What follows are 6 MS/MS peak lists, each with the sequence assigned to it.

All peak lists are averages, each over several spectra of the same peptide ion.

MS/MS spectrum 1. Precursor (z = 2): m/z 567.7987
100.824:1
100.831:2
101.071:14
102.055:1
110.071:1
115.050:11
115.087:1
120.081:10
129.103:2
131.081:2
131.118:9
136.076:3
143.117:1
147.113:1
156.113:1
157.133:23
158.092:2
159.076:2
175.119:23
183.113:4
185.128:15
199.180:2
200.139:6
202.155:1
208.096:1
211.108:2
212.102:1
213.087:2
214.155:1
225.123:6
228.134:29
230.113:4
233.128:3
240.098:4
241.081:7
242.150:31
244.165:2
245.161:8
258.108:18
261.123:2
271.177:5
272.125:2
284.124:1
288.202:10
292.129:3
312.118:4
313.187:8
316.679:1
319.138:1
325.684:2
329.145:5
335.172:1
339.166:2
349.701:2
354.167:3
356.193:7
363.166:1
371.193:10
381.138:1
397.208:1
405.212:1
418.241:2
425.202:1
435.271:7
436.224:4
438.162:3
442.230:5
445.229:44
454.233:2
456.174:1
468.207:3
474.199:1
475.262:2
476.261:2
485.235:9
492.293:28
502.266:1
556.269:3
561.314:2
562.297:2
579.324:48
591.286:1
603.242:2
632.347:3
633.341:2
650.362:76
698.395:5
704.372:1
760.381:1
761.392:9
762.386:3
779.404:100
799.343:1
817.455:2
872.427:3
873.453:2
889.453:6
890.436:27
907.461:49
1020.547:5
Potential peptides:
1. [+43.0058]-ALQEASGFIR, near certain, 99%
Fragment annotation:
imm Q	101.071
imm E	102.055
b1	115.050
imm F	120.081
int(AS-CO)	131.081
y1-NH3	158.092
int(AS)	159.076
y1	175.119
a2	200.139
int(LQ-CO)	214.155
b2	228.134
int(QE-CO)	230.113
int(QE-H2O)	240.098
int(LQ)	242.150
int(QE)	258.108
y2-NH3	271.177
y2	288.202
int(SGF)	292.129
y6-H2O^2+	316.679
y6^2+	325.684
int(QEA)	329.145
b3-NH3	339.166
b3	356.193
int(ASGF)	363.166
int(LQE)	371.193
int(SGFI)	405.212
y3-NH3	418.241
y3	435.271
int(LQEA)	442.230
y8-H2O^2+	445.229
y8^2+	454.233
b4-NH3	468.207
y4-NH3	475.262
b4	485.235
y4	492.293
y9-NH3^2+	502.266
b5	556.269
y5-H2O	561.314
y5-NH3	562.297
y5	579.324
y6-H2O	632.347
y6-H2O 13C	633.341
y6	650.362
y7-H2O	761.392
y7-H2O 13C	762.386
y7	779.404
y8-H2O	889.453
y8-NH3	890.436
y8	907.461
y9	1020.547

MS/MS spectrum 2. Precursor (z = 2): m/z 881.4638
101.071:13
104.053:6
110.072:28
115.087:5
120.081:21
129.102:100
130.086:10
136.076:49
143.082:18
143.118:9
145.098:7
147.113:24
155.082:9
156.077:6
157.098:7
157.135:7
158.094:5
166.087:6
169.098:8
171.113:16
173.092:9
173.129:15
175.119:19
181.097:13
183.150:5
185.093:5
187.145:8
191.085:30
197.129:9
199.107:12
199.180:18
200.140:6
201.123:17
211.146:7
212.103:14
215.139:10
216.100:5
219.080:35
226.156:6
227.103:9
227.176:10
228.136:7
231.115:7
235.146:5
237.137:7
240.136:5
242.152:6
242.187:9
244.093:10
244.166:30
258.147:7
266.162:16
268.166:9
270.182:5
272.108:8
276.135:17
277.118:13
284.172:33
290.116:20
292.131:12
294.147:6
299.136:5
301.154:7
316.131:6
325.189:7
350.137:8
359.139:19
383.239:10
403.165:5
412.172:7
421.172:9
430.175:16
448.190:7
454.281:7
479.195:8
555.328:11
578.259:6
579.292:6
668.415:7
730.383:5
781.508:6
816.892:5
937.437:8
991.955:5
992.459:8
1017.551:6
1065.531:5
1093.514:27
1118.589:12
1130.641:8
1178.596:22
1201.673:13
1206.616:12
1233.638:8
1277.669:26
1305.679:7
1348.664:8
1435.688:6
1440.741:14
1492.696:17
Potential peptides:
1. SMASALASFDILTAVHK, near certain, 99%
Fragment annotation:
imm M	104.053
imm H	110.072
imm F	120.081
y1-H2O	129.102
y1-NH3	130.086
y1	147.113
a2	191.085
b2	219.080
y2-H2O	266.162
b3-H2O	272.108
y2	284.172
b3	290.116
int(SFD)	350.137
b4-H2O	359.139
y3	383.239
int(ASFD)	421.172
b5-H2O	430.175
b5	448.190
y4	454.281
y5	555.328
y6	668.415
y7	781.508
y10	1130.641
y11	1201.673

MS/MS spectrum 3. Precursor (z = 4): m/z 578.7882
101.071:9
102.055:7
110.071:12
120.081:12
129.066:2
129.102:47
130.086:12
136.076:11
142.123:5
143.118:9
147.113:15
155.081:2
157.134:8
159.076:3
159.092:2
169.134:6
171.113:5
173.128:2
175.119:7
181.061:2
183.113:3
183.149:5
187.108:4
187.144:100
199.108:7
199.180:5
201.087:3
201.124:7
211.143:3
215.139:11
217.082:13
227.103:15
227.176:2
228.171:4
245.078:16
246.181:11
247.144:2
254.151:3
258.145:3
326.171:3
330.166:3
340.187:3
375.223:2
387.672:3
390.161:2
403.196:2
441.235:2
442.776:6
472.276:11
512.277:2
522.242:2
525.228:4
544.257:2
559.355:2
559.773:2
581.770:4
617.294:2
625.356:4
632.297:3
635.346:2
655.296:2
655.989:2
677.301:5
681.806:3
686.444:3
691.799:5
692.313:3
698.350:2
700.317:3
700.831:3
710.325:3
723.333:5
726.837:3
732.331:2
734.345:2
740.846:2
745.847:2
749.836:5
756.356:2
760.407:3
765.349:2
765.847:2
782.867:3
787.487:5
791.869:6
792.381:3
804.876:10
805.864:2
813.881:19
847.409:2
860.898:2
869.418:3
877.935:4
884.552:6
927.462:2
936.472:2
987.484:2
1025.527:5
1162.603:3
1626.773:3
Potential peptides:
1. TLDEVKPEIAELAETYPEVK plus a potassium ion in place of a proton (+37.956 Da), site not determined, near certain, 99%
Fragment annotation:
imm E	102.055
y1-H2O	129.102
y1-NH3	130.086
imm Y	136.076
y1	147.113
a2	187.144
b2	215.139
y2-H2O	228.171
y2	246.181
int(PEV)	326.171
b3	330.166
int(PEI)	340.187
y3	375.223
int(YPE)	390.161
y4	472.276
b11^2+	632.297
y5	635.346
y12-NH3^2+	692.313
y12^2+	700.831
y13-H2O^2+	756.356
y13^2+	765.349
y13^2+ 13C	765.847
y14-H2O^2+	804.876
y14^2+	813.881
y7-H2O	847.409
y15-NH3^2+	869.418
y15^2+	877.935
y16^2+	927.462
y8	936.472
y14	1626.773

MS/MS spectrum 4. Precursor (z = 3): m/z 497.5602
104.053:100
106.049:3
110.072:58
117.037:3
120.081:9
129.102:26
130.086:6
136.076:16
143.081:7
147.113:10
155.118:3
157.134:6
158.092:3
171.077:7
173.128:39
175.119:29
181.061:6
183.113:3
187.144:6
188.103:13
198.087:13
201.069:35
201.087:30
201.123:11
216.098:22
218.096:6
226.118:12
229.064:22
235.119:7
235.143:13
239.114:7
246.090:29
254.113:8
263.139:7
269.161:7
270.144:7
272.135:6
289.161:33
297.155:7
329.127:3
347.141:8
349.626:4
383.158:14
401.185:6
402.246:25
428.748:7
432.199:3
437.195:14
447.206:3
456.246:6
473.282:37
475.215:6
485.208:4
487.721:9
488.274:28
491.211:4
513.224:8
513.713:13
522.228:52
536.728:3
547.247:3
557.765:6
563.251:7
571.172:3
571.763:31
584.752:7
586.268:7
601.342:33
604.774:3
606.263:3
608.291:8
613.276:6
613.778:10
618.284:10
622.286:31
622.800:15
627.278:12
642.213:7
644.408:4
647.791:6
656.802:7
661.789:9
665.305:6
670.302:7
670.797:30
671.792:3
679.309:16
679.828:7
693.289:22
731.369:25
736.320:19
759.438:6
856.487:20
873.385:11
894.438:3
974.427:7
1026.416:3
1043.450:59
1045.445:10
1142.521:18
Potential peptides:
1. MNTVCTHCQAINR, near certain, 99%
Fragment annotation:
imm M	104.053
imm H	110.072
y1-NH3	158.092
y1	175.119
a2	218.096
b2-NH3	229.064
b2	246.090
y2-NH3	272.135
y2	289.161
b3-H2O	329.127
b3	347.141
y3	402.246
y4	473.282
y5	601.342

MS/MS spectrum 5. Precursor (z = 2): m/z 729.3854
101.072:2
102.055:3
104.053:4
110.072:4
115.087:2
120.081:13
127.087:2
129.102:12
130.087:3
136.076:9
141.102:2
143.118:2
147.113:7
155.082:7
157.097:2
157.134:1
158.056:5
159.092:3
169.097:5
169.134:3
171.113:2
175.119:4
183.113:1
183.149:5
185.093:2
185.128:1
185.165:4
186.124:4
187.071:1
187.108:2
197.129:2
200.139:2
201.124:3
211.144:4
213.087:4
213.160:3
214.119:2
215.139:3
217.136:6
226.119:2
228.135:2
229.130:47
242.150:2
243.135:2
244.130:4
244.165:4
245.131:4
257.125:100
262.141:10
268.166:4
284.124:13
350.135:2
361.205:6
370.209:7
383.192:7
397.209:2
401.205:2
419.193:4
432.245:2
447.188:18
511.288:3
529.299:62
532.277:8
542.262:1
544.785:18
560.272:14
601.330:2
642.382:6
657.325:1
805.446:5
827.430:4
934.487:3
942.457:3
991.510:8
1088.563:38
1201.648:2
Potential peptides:
1. [+43.0058]-GGVIPGEYIPAVDK, near certain, 99%
Fragment annotation:
imm E	102.055
int(PG-CO)	127.087
y1-H2O	129.102
y1-NH3	130.087
imm Y	136.076
int(PA-CO)	141.102
int(AV-CO)	143.118
y1	147.113
int(PG)	155.082
int(GV)	157.097
b2	158.056
int(PA)	169.097
int(AV)	171.113
int(IP-CO)	183.149
int(VI-CO)	185.165
int(GE)	187.071
int(IP)	211.144
int(VI)	213.160
a3	229.130
y2-H2O	244.130
b3	257.125
y2	262.141
int(IPG)	268.166
int(PGE)	284.124
int(GEY)	350.135
y3	361.205
b4	370.209
int(PAVD)	383.192
int(IPGE)	397.209
y4	432.245
int(PGEY)	447.188
y5-H2O	511.288
y5	529.299
y10^2+	544.785
int(PGEYI)	560.272
y11^2+	601.330
y6	642.382
int(PGEYIP)	657.325
y7	805.446
y8	934.487
y9	991.510
y10	1088.563
y11	1201.648

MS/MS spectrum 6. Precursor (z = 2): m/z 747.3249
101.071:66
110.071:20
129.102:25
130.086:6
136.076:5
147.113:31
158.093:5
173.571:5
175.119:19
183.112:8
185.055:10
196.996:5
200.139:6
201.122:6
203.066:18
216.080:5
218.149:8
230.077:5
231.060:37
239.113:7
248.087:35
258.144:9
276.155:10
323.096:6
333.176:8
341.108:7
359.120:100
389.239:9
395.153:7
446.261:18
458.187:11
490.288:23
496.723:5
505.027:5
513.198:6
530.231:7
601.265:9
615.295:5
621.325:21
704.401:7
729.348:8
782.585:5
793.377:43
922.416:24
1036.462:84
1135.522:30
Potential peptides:
1. DDQVNEGDMTIEK, near certain, 99%
Fragment annotation:
imm Q	101.071
y1-H2O	129.102
y1-NH3	130.086
y1	147.113
a2	203.066
b2	231.060
y2-H2O	258.144
y2	276.155
b3-H2O	341.108
b3	359.120
y3	389.239
b4	458.187
y4	490.288
y5	621.325
y7	793.377
y8	922.416
y9	1036.462
y10	1135.522

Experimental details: The origin of the sample is Escherichia coli. Fragmentation type: HCD.